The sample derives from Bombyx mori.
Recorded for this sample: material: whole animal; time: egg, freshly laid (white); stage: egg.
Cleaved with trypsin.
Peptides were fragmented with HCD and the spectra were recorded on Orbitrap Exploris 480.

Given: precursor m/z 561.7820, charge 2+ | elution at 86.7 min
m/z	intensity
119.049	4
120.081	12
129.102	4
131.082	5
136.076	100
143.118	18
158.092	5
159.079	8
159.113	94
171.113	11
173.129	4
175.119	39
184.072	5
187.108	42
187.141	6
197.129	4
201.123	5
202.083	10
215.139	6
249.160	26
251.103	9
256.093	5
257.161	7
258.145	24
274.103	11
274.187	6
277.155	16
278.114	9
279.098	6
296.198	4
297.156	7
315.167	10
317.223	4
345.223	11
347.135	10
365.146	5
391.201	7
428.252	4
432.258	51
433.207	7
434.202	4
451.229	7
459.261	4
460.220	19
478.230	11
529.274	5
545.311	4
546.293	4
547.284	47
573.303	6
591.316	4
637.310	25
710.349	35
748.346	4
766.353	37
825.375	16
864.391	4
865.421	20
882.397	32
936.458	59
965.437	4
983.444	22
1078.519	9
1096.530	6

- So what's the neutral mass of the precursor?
  Taking the proton mass 1.00728 off the m/z and then multiplying by 2 gives 1121.549 Da.

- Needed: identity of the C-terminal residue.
  Arginine (R).

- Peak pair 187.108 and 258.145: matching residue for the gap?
  Difference 71.037, in line with alanine (A) (residue mass 71.037).

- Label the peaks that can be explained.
  y1 = 175.119, y3 = 451.229, y4 = 637.310, y5 = 766.353, y6 = 865.421, y7 = 936.458, b2 = 187.108, b3 = 258.145, y1-NH3 = 158.092, y3-NH3 = 434.202, y5-H2O = 748.346, y7-NH3(2+) = 460.220, a2 = 159.113, immonium F = 120.081

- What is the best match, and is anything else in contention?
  {"SVAVEWFER": "99%"}